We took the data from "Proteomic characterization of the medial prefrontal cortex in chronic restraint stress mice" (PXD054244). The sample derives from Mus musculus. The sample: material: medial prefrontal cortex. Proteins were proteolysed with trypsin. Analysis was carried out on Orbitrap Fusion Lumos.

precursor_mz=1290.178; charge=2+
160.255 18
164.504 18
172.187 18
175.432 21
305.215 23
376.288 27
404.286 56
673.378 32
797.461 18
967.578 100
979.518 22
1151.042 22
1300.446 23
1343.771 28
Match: (tmtpro)-VGPDSQFSDFLDGLGPAQLVGR
Reliability: tentative
Competing matches: none
Precursor neutral mass: 2578.341 Da
Matched peaks:
305.215 → whole tag
376.288 → a1
404.286 → b1
673.378 → b4
797.461 → y8
967.578 → y10